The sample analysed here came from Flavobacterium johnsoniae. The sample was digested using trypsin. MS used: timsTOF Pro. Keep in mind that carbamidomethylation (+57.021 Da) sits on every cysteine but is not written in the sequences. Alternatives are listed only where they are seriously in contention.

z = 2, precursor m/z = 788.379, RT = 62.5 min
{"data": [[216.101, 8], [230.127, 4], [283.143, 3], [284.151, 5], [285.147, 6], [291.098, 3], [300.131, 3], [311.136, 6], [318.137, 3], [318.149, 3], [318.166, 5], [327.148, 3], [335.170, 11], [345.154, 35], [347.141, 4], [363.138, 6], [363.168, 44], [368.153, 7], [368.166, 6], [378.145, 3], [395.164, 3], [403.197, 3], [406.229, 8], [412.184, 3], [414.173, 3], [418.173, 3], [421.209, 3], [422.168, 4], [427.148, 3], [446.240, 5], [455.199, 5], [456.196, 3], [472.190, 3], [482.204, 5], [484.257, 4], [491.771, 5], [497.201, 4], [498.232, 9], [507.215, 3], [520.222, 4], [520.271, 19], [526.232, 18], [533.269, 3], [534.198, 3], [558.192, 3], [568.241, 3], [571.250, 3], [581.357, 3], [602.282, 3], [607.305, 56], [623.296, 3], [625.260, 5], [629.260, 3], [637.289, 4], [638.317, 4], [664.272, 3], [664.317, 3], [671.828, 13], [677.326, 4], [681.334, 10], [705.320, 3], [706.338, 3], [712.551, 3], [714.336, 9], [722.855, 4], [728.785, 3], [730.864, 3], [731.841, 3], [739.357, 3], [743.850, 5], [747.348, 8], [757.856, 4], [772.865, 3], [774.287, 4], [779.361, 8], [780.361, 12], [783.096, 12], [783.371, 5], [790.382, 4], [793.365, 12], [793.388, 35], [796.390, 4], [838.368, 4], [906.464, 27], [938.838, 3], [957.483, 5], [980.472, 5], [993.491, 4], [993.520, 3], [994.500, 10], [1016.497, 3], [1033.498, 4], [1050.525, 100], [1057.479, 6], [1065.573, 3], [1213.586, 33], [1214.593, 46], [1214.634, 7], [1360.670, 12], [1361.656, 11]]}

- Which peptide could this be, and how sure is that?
  NTFYGSLWSNGTTK
Posterior probability: 99%

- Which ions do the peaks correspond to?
  y4 406.229, y5 +N 520.271, y6 +S 607.305, y7 +W 793.388, y8 +L 906.464, y9 +S 993.491, y10 +G 1050.525, y11 +Y 1213.586, y12 +F 1360.670, b2 +NT 216.101, b3 +F 363.168, b4 +Y 526.232, b7 +GSL 783.371, y10-NH3 1033.498, y12-H2O(2+) 671.828, b3-H2O 345.154, a3 335.170, prec-H2O(2+) 779.361, int. YGSL 421.209, y11+i 1214.593

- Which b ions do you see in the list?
  b2, b3, b4 and b7.

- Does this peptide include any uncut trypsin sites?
  No missed cleavages.